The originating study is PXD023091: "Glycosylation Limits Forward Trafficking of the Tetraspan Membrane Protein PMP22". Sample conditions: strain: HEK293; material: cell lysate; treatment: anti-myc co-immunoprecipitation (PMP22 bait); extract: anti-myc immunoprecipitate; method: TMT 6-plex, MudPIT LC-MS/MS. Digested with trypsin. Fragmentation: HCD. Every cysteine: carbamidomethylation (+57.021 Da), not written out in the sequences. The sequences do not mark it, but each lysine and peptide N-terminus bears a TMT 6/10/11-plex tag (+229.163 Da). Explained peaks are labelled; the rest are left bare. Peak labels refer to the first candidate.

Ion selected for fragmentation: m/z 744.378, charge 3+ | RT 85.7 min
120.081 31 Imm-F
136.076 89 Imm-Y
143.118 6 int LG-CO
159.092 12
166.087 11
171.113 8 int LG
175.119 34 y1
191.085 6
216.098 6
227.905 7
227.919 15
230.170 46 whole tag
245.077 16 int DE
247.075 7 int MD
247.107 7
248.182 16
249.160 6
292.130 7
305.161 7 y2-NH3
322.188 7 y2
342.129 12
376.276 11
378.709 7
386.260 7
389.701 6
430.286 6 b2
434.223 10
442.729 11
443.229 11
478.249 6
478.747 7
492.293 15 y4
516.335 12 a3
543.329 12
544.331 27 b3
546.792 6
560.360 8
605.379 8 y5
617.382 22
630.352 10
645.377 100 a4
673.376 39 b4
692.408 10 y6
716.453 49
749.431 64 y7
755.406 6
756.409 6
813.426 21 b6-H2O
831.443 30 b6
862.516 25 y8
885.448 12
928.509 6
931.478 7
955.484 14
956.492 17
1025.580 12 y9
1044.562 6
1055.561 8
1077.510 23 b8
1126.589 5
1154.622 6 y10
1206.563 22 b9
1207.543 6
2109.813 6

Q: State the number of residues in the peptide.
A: 18 amino acid residues.

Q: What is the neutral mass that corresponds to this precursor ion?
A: Multiplying (m/z − 1.00728) by 3 gives a neutral mass of 2230.112 Da.

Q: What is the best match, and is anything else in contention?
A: SLNEASMDEYLGSLGLFR [confident]

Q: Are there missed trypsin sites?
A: There are none.